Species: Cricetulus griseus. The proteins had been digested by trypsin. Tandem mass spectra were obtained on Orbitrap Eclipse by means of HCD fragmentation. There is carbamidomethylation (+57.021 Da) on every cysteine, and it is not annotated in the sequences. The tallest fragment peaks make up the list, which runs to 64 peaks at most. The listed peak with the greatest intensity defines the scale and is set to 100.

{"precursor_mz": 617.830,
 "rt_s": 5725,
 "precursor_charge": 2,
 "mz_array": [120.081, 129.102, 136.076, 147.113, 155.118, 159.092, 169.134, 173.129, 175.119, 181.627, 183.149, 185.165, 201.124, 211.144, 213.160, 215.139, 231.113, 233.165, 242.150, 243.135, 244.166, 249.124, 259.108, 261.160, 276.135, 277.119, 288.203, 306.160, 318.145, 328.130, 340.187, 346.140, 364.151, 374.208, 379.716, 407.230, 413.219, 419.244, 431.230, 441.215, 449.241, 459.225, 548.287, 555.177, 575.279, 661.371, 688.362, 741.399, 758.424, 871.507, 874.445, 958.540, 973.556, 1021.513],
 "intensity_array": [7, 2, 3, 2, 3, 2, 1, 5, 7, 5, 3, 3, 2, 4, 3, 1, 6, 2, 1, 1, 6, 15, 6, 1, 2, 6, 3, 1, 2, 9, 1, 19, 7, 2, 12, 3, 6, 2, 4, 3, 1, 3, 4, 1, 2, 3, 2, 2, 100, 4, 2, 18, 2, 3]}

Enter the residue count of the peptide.
Number of residues: 10.

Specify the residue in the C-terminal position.
Arginine (R).

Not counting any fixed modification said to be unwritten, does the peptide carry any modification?
No reportable modification.

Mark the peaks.
- immonium F, 120.081
- int SI-CO, 173.129
- y1, 175.119
- int IP-CO, 183.149
- int SI, 201.124
- int IP, 211.144
- int LE-CO, 215.139
- int LE, 243.135
- a2, 249.124
- b2-H2O, 259.108
- b2, 277.119
- y2, 288.203
- int PLE, 340.187
- b3-H2O, 346.140
- b3, 364.151
- y6^2, 379.716
- y3, 419.244
- b4-H2O, 459.225
- y4, 548.287
- y5, 661.371
- y6-NH3, 741.399
- y6, 758.424
- y7, 871.507
- y8, 958.540

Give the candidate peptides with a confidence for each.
{"EFSIPLEMLR": "99%"}